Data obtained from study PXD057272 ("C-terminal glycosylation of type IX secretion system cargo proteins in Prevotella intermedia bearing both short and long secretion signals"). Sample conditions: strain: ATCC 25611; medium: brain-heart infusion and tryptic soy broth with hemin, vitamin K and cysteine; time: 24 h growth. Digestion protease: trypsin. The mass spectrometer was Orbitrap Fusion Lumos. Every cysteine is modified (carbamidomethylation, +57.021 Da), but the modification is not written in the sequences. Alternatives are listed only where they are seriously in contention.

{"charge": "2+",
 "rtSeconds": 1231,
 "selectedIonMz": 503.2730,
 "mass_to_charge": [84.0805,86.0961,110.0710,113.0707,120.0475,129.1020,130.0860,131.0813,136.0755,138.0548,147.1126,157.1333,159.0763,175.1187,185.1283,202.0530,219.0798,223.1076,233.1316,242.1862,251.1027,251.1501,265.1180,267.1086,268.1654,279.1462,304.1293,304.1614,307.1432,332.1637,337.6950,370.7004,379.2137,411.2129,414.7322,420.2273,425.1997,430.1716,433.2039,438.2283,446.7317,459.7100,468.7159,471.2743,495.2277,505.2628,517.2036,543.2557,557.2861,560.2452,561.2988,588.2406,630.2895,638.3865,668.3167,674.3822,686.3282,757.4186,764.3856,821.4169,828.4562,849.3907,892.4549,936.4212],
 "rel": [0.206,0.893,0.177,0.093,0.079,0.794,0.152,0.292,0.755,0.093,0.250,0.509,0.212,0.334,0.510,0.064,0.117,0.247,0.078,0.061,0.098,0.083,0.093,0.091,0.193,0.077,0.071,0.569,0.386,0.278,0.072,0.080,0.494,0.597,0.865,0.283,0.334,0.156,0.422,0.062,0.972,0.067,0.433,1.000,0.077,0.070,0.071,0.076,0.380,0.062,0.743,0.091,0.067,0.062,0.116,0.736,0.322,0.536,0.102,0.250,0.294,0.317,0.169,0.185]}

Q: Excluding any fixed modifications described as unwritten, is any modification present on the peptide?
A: Yes; oxidation on M3.

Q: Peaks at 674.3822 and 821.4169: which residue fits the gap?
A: The residue matching the gap of 147.0347 is methionine (M) with oxidation, residue mass 147.0354.

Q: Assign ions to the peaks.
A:
84.0805: immonium K-NH3
86.0961: immonium L/I
157.1333: a2
175.1187: y1
185.1283: b2
268.1654: b3-CH4SO
304.1614: y2
332.1637: b3
337.6950: y5^2
379.2137: y6-CH4SO^2
411.2129: y6^2
414.7322: y7-CH4SO^2
433.2039: y3
446.7317: y7^2
471.2743: prec-CH4SO^2
561.2988: y4
638.3865: b6-CH4SO
674.3822: y5
757.4186: y6-CH4SO
821.4169: y6
828.4562: y7-CH4SO
892.4549: y7

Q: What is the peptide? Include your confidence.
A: IAM[+15.9949]LKEER (0.99)
Looks chimeric with: ASYEHLCK [z=2] - y1 147.1126, b2 159.0763, y2 307.1432, y3 420.2273, y4 557.2861, b5 588.2406, y5 686.3282, y6 849.3907, y7 936.4212